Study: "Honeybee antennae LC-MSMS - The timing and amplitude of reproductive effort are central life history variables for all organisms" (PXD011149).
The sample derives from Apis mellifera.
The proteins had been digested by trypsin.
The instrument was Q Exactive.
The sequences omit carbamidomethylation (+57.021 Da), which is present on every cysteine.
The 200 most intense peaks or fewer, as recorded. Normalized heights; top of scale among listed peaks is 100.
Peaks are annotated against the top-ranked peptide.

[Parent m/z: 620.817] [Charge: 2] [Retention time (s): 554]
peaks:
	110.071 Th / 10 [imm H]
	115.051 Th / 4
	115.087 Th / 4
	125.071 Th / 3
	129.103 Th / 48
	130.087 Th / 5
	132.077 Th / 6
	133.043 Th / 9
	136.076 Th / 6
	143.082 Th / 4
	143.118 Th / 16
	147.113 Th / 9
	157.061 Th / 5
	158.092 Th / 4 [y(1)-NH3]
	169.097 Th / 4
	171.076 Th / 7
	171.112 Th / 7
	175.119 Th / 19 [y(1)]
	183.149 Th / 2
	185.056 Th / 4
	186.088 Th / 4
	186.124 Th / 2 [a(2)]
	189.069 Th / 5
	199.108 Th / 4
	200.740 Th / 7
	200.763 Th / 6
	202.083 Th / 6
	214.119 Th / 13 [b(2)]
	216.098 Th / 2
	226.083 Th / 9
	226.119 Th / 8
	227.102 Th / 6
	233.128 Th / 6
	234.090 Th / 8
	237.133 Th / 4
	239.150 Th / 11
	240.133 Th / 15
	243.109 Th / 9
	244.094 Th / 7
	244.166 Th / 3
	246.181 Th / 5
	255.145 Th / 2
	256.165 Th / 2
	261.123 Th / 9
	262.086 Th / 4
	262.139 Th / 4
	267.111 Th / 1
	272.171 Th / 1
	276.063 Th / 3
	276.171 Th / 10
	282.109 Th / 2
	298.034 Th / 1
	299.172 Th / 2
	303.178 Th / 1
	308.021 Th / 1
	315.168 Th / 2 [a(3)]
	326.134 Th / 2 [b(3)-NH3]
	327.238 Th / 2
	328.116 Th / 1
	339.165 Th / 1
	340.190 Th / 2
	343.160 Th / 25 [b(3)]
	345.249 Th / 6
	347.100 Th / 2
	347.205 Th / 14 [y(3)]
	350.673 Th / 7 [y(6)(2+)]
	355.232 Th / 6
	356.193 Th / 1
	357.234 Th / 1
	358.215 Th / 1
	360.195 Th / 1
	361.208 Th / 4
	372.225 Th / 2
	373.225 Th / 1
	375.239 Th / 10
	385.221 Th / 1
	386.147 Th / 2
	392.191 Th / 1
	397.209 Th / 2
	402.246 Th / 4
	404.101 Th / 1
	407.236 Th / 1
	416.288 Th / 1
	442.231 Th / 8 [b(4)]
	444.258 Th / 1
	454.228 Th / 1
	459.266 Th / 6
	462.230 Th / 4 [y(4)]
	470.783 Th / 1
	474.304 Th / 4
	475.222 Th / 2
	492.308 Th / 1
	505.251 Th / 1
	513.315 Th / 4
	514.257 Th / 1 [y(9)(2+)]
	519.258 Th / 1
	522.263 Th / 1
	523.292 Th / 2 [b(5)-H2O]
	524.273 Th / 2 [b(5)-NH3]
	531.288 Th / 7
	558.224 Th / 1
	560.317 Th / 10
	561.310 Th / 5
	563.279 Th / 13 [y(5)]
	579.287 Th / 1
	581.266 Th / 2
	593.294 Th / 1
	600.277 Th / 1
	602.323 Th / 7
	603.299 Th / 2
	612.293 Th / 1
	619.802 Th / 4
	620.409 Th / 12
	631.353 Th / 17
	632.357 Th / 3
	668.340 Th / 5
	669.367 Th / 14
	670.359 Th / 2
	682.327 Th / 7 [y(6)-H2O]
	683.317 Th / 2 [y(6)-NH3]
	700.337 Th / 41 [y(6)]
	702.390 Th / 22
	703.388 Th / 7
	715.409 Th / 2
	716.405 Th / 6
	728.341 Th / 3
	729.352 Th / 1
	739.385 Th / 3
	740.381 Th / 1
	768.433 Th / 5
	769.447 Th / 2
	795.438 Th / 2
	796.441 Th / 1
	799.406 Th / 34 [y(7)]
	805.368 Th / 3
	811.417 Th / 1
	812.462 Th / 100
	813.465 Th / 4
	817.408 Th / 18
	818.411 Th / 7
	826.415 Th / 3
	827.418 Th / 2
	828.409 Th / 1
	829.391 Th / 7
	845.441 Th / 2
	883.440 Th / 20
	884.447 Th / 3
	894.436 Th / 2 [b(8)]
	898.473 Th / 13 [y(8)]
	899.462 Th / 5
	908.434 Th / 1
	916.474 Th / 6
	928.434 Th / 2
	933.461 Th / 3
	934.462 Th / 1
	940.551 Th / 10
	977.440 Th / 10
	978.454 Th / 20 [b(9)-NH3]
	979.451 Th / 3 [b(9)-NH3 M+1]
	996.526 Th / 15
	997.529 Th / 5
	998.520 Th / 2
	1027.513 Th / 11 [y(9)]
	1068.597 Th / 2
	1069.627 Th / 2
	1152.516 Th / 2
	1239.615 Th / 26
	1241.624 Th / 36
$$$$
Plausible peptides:
  VNEVVHTDTAR (confidence 99%)
Modifications: none | Calculated mass: 1239.6208 Da | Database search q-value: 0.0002 | Organism: Apis mellifera | Residues whose order the peaks leave open: V1-N2, T9-A10